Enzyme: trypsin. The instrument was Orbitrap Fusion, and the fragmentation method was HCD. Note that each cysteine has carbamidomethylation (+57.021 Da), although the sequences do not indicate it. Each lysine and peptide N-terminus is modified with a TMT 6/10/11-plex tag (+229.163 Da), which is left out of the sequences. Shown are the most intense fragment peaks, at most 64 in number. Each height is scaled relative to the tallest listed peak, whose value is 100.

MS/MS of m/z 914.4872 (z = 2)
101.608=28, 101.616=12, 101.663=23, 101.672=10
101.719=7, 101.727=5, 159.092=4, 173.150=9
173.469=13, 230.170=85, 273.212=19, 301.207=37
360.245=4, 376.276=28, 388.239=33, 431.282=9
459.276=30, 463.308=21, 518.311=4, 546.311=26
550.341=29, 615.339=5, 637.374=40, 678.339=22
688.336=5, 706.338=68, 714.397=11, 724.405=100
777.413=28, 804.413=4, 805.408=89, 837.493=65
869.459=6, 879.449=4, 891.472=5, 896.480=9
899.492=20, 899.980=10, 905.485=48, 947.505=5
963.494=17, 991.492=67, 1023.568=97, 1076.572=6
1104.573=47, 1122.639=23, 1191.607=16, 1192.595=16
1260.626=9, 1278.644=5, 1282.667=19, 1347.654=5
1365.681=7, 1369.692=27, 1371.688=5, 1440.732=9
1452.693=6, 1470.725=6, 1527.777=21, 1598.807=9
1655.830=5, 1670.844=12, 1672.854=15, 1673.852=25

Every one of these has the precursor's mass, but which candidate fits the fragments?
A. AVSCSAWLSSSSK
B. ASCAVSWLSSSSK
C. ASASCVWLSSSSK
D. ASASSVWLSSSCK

The answer is C. In terms of matched b and y ions, the counts are 16 for A, 18 for B, 24 for C and 10 for D.

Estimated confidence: high
Fragment ions:
ion	m/z
imm. W	159.092
tag ion	230.170
a1	273.212
b1	301.207
a2	360.245
y1	376.276
b2	388.239
a3	431.282
b3	459.276
y2	463.308
a4	518.311
b4	546.311
y3	550.341
y4	637.374
b5-H2O	688.336
b5	706.338
y5	724.405
a6	777.413
b6	805.408
y6	837.493
parent-H2O++	905.485
a7	963.494
b7	991.492
y7	1023.568
a8	1076.572
b8	1104.573
y8	1122.639
b9	1191.607
b10-H2O	1260.626
b10	1278.644
y9	1282.667
b11-H2O	1347.654
b11	1365.681
y10	1369.692
y11	1440.732
b12	1452.693
y12	1527.777